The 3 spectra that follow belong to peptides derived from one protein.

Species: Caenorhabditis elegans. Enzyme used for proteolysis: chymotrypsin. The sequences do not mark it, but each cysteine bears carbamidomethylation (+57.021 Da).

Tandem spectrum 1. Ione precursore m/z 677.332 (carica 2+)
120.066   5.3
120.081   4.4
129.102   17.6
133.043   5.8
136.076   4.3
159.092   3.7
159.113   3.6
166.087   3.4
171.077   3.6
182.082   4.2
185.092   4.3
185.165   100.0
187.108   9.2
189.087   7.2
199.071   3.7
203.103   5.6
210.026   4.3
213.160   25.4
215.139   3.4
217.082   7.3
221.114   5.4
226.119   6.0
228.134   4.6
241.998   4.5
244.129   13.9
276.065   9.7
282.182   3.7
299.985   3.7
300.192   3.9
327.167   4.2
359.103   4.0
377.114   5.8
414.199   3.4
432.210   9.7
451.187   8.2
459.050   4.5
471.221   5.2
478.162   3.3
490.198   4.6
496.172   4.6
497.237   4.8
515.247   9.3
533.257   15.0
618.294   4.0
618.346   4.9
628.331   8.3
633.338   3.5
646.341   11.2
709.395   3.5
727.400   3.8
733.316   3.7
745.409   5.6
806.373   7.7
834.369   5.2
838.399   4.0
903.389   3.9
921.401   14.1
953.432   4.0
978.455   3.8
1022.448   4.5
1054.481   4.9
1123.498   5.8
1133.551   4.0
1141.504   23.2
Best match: LVSTDKTLCDTT - 99%
Peak labels: 120.066 is y1 | 221.114 is y2 | 496.172 is y4 | 838.399 is y7 | 953.432 is y8 | 1054.481 is y9 | 1141.504 is y10 | 213.160 is b2 | 300.192 is b3 | 745.409 is b7 | 1133.551 is b10 | 203.103 is y2-H2O | 478.162 is y4-H2O | 1123.498 is y10-H2O | 282.182 is b3-H2O | 727.400 is b7-H2O | 185.165 is a2 | 159.113 is int. VS-CO | 171.077 is int. ST-H2O | 187.108 is int. VS | 189.087 is int. ST | 199.071 is int. TD-H2O | 215.139 is int. TL | 217.082 is int. TD | 244.129 is int. DK | 276.065 is int. CD | 359.103 is int. CDT-H2O | 377.114 is int. CDT | 432.210 is int. STDK | 490.198 is int. TLCD | 133.043 is imm(C(cam))

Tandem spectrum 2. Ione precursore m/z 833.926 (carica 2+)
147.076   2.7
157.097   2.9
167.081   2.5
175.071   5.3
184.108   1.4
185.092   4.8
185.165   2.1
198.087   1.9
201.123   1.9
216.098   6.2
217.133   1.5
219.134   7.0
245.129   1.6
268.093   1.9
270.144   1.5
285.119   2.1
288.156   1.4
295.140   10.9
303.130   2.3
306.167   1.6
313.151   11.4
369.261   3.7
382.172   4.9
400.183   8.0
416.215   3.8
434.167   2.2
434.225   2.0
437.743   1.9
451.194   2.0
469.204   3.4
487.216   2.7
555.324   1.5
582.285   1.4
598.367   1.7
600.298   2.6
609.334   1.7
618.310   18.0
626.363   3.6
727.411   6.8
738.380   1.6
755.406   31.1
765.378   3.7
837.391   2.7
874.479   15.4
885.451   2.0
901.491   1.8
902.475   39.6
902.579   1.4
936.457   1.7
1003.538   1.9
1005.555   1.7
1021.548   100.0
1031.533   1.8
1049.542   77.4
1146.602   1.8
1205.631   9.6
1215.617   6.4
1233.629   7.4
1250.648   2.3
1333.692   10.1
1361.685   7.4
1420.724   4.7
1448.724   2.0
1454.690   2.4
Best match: IVREGAEFFPSQSSL - 99%
Peak labels: 219.134 is y2 | 306.167 is y3 | 434.225 is y4 | 618.310 is y6 | 765.378 is y7 | 1454.690 is y13 | 369.261 is b3 | 555.324 is b5 | 626.363 is b6 | 755.406 is b7 | 902.475 is b8 | 1049.542 is b9 | 1146.602 is b10 | 1233.629 is b11 | 1361.685 is b12 | 1448.724 is b13 | 201.123 is y2-H2O | 288.156 is y3-H2O | 416.215 is y4-H2O | 600.298 is y6-H2O | 609.334 is b6-NH3 | 738.380 is b7-NH3 | 885.451 is b8-NH3 | 1031.533 is b9-H2O | 1215.617 is b11-H2O | 185.165 is a2 | 598.367 is a6 | 727.411 is a7 | 874.479 is a8 | 1021.548 is a9 | 1205.631 is a11 | 1333.692 is a12 | 1420.724 is a13 | 147.076 is int. SS-CO | 157.097 is int. PS-CO | 167.081 is int. PS-H2O | 175.071 is int. SS | 185.092 is int. PS | 198.087 is int. SQ-H2O | 216.098 is int. SQ | 217.133 is int. FP-CO | 245.129 is int. FP | 285.119 is int. SQS-H2O | 295.140 is int. PSQ-H2O | 303.130 is int. SQS | 313.151 is int. PSQ | 400.183 is int. PSQS | 487.216 is int. PSQSS

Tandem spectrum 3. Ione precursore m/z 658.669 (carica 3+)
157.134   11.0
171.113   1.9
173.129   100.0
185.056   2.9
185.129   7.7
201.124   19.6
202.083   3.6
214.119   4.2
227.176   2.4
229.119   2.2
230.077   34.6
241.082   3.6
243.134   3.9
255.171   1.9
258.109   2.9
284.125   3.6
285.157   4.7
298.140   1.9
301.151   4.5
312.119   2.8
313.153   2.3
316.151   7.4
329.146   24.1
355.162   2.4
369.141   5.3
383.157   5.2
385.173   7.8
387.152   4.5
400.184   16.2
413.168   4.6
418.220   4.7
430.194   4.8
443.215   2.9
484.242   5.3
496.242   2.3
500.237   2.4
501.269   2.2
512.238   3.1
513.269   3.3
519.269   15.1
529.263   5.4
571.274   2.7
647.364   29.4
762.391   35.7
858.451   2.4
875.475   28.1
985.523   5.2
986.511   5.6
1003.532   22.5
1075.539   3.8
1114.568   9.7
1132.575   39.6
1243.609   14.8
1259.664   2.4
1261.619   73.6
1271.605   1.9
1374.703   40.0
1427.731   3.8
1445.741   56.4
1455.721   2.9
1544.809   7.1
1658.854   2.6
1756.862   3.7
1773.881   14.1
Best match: SIDNVAIEEQIDKTRGW - 99%
Peak labels: 418.220 is y3 | 519.269 is y4 | 647.364 is y5 | 762.391 is y6 | 875.475 is y7 | 1003.532 is y8 | 1132.575 is y9 | 1261.619 is y10 | 1374.703 is y11 | 1445.741 is y12 | 1544.809 is y13 | 1658.854 is y14 | 1773.881 is y15 | 201.124 is b2 | 316.151 is b3 | 430.194 is b4 | 529.263 is b5 | 858.451 is y7-NH3 | 985.523 is y8-H2O | 986.511 is y8-NH3 | 1114.568 is y9-H2O | 1243.609 is y10-H2O | 1427.731 is y12-H2O | 1756.862 is y15-NH3 | 298.140 is b3-H2O | 413.168 is b4-NH3 | 512.238 is b5-NH3 | 173.129 is a2 | 501.269 is a5 | 157.134 is int. AI-CO | 171.113 is int. VA | 185.129 is int. AI | 202.083 is int. DN-CO | 214.119 is int. NV | 229.119 is int. ID | 230.077 is int. DN | 243.134 is int. IE | 258.109 is int. EQ | 285.157 is int. NVA | 329.146 is int. DNV | 369.141 is int. EEQ-H2O | 387.152 is int. EEQ | 400.184 is int. DNVA | 443.215 is int. AIEE | 500.237 is int. IEEQ

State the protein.
Nucleoporin p58/p45 (npp-4, Q9XWK3).

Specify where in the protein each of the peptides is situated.
SIDNVAIEEQIDKTRGW (247-263), LVSTDKTLCDTT (284-295), IVREGAEFFPSQSSL (419-433).

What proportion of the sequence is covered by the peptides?
8%, that is 44 of 538 residues.